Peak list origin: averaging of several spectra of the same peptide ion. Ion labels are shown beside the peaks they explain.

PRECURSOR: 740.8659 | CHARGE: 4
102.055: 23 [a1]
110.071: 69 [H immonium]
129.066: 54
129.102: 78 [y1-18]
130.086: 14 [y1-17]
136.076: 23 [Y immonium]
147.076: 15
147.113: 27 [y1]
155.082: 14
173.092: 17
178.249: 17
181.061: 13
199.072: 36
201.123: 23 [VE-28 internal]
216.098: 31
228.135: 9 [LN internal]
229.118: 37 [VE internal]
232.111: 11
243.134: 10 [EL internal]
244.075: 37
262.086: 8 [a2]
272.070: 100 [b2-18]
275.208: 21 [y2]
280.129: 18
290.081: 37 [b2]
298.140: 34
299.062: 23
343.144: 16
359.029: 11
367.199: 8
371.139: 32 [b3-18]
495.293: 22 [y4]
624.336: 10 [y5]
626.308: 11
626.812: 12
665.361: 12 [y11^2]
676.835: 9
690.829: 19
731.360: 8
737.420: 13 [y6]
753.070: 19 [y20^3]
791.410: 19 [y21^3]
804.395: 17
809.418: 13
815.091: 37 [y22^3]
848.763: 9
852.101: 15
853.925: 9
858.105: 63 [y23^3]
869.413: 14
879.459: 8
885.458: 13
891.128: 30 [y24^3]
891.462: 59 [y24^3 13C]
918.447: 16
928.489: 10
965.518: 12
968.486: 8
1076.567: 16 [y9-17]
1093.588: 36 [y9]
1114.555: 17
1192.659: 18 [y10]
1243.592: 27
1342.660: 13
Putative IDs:
  EC(cam)VEADSGRLASELNHVQEVLEGYKK 99%
Bond coverage: 13 of 25

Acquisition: Taxonomy: Homo sapiens. The peptide ions were fragmented by HCD.